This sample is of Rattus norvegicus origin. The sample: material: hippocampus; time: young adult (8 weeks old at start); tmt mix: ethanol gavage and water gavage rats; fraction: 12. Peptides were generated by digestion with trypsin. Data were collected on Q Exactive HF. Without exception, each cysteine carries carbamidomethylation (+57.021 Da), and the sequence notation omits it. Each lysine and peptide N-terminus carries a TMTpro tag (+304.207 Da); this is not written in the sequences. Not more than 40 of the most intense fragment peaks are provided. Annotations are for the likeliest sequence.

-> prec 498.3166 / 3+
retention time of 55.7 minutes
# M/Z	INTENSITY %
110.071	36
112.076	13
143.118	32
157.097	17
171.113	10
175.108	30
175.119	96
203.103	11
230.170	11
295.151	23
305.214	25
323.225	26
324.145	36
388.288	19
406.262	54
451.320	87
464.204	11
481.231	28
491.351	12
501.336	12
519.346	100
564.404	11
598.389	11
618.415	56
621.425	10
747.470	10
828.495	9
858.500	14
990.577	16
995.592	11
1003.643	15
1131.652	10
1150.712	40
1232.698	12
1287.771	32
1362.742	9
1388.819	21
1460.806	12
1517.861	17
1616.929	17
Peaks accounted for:
451.320	y1
564.404	y2
621.425	y3
747.470	y5
406.262	b1
519.346	b2
618.415	b3
858.500	y6-NH3
501.336	b2-H2O
491.351	a2
305.214	tag ion
Sequence: TIVQS(-h2o)GGIK
ID confidence: 85%
Chemical formula: C55[13C]14H119N13[15N]4O18; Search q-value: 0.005; Protein match: Rap1 GTPase-GDP dissociation stimulator 1 (Rap1gds1, A0A0G2K1D2); Taxon: Rattus norvegicus; Stretches of unproven order: S5-G6